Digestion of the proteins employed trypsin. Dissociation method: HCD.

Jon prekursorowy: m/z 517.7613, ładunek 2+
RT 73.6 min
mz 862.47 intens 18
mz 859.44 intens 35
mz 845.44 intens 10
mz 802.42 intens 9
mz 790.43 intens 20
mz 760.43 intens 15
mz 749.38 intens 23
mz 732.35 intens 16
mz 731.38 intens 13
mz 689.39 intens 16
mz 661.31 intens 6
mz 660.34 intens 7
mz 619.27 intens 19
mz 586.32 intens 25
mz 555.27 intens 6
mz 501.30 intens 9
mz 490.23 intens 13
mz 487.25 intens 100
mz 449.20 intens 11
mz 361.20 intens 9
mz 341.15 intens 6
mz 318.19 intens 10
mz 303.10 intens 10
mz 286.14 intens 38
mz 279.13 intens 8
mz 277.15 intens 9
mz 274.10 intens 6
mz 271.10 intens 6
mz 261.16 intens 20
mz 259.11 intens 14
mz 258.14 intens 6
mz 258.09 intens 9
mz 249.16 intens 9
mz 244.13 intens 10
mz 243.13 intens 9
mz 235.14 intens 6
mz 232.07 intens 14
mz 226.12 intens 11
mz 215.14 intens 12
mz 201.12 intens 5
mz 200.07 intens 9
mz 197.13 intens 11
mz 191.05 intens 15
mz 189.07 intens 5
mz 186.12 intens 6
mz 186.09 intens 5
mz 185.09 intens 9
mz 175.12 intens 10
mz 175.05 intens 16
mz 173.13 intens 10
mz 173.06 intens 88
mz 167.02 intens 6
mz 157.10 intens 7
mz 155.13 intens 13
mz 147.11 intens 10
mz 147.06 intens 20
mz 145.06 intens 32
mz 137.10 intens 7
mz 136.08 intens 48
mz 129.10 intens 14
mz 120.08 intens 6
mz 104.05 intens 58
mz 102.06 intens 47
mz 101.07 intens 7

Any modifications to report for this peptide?
The answer is yes: carbamylation on the N-terminus.

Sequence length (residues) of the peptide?
8 residues.

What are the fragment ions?
102.06 is Imm-E | 129.10 is y1-H2O+ | 136.08 is Imm-Y | 145.06 is a1+ | 147.11 is y1+ | 173.06 is b1+ | 197.13 is internal-VP | 244.13 is y4++ | 249.16 is internal-LY-CO | 258.14 is a2+ | 261.16 is y2+ | 277.15 is internal-LY | 286.14 is b2+ | 341.15 is internal-PEN | 449.20 is b3+ | 487.25 is y4+ | 586.32 is y5+ | 732.35 is y6-NH3+ | 749.38 is y6+ | 845.44 is y7-NH3+ | 862.47 is y7+

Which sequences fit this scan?
[Carbamyl]-ELYVPENK [0.99]